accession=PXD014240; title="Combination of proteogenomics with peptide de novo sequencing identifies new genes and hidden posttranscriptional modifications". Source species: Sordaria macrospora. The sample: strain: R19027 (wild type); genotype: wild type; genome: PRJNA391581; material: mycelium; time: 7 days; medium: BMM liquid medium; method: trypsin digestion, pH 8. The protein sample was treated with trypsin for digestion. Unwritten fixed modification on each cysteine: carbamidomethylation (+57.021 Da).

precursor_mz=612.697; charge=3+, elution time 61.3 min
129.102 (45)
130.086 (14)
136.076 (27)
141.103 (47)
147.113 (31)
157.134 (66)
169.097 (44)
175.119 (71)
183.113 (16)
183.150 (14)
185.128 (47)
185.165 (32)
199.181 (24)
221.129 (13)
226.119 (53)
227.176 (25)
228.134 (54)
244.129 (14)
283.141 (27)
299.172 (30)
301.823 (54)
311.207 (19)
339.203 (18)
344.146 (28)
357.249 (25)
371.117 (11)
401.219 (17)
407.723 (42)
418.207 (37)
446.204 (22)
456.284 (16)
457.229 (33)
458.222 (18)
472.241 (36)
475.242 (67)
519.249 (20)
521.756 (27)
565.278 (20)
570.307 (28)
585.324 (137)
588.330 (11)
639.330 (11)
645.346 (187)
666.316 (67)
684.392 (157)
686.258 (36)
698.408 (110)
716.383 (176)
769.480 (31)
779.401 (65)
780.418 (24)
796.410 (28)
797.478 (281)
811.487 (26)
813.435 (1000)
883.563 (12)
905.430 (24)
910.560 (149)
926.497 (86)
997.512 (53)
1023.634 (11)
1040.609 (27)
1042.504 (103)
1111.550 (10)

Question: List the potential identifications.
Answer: LVKDDLIILPAGIYHR - 0.99

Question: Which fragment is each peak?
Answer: y1 at 175.119 | y3 at 475.242 | y4 at 588.330 | y5 at 645.346 | y6 at 716.383 | y7 at 813.435 | b4 at 456.284 | b6 at 684.392 | b7 at 797.478 | b8 at 910.560 | y3-H2O at 457.229 | y7-NH3 at 796.410 | a2 at 185.165 | a7 at 769.480 | PA-CO internal at 141.103 | PA internal at 169.097 | LI-CO internal at 199.181 | PAG internal at 226.119 | LI internal at 227.176 | KD internal at 244.129 | LPAG internal at 339.203 | DDL internal at 344.146 | VKDD internal at 458.222 | KDDL internal at 472.241 | Y immonium at 136.076